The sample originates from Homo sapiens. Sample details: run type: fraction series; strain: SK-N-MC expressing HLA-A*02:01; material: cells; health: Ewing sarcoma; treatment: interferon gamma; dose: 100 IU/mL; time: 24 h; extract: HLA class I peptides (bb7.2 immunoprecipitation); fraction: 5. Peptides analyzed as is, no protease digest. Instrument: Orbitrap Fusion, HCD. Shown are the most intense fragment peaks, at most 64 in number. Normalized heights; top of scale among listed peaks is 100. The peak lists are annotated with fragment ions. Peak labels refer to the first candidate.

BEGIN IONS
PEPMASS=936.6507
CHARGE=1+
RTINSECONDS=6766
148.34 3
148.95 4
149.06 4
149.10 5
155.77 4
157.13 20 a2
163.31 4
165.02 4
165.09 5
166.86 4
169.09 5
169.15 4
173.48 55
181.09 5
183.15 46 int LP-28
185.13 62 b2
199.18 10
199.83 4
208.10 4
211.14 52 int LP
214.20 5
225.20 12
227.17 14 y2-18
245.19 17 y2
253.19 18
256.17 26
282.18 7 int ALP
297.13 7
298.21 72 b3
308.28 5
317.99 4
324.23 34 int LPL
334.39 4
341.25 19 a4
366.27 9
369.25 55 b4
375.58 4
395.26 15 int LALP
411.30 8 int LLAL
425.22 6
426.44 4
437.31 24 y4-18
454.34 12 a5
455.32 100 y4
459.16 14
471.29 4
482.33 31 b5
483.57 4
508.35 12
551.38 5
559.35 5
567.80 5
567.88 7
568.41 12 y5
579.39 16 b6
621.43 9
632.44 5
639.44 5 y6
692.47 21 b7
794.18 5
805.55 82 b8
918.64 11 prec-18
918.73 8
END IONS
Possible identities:
1) ALLALPLLL [near certain, 98%]
Modified residues: none; Chemical formula: C47H85N9O10; Monoisotopic mass: 935.6419 Da; Error: +1.6 ppm; Bond coverage: 7 of 8; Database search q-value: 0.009; Protein match: Microfibril-associated glycoprotein 4 (MFAP4, P55083); Neutral mass: 935.643 Da; Residues whose order the peaks leave open: A1-L2